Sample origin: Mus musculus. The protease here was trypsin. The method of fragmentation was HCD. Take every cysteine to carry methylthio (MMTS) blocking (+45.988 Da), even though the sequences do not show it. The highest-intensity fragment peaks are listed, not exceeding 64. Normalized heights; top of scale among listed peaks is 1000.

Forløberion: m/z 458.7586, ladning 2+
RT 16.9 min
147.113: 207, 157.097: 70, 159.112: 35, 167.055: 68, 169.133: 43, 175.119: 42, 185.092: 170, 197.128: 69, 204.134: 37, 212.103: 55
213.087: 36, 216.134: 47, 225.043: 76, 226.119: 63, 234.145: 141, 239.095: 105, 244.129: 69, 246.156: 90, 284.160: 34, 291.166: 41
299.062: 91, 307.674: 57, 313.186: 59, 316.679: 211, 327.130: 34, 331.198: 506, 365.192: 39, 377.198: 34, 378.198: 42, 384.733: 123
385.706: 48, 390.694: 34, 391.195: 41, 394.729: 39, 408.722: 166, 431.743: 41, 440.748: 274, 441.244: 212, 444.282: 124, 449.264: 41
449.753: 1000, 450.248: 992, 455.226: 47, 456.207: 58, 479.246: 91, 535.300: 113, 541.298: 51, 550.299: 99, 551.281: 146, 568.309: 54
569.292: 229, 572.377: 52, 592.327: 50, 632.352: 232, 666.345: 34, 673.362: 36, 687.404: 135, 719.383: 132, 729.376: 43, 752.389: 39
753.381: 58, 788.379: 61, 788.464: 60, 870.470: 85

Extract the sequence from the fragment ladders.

For precursor m/z 458.7586 and charge 2+: neutral mass 915.503 Da.

y series, C-terminal end first, starting from the mass of water plus a proton (19.018):
y1 147.113: +128.095 = K
y2 234.145: +87.032 = S
y3 331.198: +97.053 = P
y4 444.282: +113.084 = L/I
y5 572.377: +128.095 = K
y6 687.404: +115.027 = D
Taking the last y ion from MH+ leaves 229.11 = a gap that may be Q + T (this step gives no order)

Together the steps give [229.11]DKLPSK, with each open stretch written as its mass. I and L are not distinguished.

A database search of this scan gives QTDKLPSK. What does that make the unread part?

QT accounts for the 229.11 gap (calc. 229.106).
Whole peptide: calculated 915.503 Da, measured 915.503.

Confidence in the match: very high
Assigned peaks:
147.113 y1+
157.097 PS-CO internal
185.092 PS internal
212.103 b2-H2O+
213.087 b2-NH3+
216.134 y2-H2O+
234.145 y2+
244.129 DK internal
313.186 y3-H2O+
327.130 b3-H2O+
331.198 y3+
385.706 b7++
394.729 y7++
444.282 y4+
449.753 p-H2O++
450.248 p-NH3++
455.226 b4-H2O+
456.207 b4-NH3+
568.309 b5-H2O+
569.292 b5-NH3+
572.377 y5+
666.345 b6-NH3+
687.404 y6+
752.389 b7-H2O+
753.381 b7-NH3+
Probable second peptide in the scan: HKHETFITSSGK, charge 3, m/z 457.91; its peaks: y2+ 204.134, y3+ 291.166, y4+ 378.198, y5+ 479.246, y6+ 592.327